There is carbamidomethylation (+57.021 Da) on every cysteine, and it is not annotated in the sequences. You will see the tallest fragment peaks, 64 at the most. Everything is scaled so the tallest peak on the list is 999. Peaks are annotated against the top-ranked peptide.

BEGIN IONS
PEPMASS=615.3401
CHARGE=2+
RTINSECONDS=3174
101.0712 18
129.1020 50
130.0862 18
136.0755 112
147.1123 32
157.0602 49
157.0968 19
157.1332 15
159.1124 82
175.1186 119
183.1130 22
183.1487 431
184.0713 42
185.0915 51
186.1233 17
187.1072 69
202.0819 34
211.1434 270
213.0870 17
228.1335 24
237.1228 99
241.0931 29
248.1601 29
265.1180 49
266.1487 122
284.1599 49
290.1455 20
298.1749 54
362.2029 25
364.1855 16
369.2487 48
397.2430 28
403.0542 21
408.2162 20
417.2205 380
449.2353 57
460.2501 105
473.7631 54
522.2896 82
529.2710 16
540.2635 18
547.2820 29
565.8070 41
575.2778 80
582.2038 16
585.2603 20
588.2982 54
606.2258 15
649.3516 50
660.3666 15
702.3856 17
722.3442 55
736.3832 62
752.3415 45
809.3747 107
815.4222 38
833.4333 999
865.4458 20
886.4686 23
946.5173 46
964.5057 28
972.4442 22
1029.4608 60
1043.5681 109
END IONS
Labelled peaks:
147.11 → y1
362.20 → y4
449.24 → y5
649.35 → y7
736.38 → y8
833.43 → y9
417.22 → y9++
946.52 → y10
473.76 → y10++
1043.57 → y11
522.29 → y11++
565.81 → y12++
187.11 → b2
284.16 → b3
397.24 → b4
129.10 → y1-H2O
130.09 → y1-NH3
186.12 → y2-H2O
815.42 → y9-H2O
408.22 → y9-H2O++
266.15 → b3-H2O
159.11 → a2
369.25 → a4
157.10 → internal-SP-CO
183.15 → internal-PL-CO
185.09 → internal-SP
211.14 → internal-PL
298.17 → internal-SPL
Candidate peptides:
* VSPLPSSISTGGK | 99%
Molecular formula: C53H92N14O19
Intensity explained: 69%
Backbone bonds with an ion: 9 of 12
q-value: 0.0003
Source protein: SH3 domain-containing protein (AXG93_909s1190, A0A176VEG8)
Species: Marchantia polymorpha
Neutral mass: 1228.666 Da

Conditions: The sample under study is from Marchantia polymorpha. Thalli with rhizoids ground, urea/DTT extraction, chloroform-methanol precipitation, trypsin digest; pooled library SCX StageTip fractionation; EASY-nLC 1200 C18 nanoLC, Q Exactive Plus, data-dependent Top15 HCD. The sample: run type: fraction series; material: thallus with rhizoids; pooled conditions: Tak-1, Tak-2, Mpfer-1, Mpmri-1; extract: strong cation exchange fractionation; fraction: SCX fraction 5. The sample was digested using trypsin. Tandem mass spectra were obtained on Q Exactive Plus by means of HCD fragmentation.